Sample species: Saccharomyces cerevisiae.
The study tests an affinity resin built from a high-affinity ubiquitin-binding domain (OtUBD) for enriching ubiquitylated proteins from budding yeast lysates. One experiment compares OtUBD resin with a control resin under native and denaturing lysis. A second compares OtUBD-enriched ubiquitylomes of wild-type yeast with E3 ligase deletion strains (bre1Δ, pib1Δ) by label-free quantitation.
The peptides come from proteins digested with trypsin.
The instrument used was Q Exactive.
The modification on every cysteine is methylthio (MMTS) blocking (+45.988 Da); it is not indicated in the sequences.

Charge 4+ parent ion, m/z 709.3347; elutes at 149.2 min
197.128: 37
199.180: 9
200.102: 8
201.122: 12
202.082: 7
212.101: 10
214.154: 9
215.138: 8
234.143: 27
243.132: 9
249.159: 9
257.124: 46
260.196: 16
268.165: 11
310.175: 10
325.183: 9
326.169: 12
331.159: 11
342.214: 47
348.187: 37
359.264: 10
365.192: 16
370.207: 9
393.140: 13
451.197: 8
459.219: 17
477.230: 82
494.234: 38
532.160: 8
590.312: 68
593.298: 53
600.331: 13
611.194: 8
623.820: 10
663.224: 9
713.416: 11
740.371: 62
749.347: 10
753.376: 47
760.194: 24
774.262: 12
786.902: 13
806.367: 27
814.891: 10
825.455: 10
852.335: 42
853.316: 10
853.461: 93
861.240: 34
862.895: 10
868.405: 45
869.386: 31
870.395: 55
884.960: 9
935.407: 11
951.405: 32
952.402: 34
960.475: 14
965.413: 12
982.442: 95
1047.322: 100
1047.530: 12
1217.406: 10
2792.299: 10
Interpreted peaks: y2 +SK 234.143, y3 +N 348.187, y4 +E 477.230, y5 +I 590.312, y6 +Y 753.376, y7 +D 868.405, y8 +N 982.442, b4 365.192, b5 +E 494.234, b6 +V 593.298, b7 +F 740.371, b8 +L 853.461, b14(2+) 749.347, b15(2+) +N 806.367, b16(2+) +Q 870.395, y3-NH3 331.159, y4-H2O 459.219, y8-NH3 965.413, a8 825.455, int NS 202.082, int IE-CO 215.138, int IE 243.132, int NDY 393.140
Shortlist:
* AGVHEVFLICSSHANQINDYIENSK - 0.99
Calculated mass: 2833.3163 Da
Explained intensity: 53%
Bonds covered: 15 of 24
Protein match: Translation initiation factor eIF2B subunit epsilon (GCD6, P32501)
Precursor neutral mass: 2833.310 Da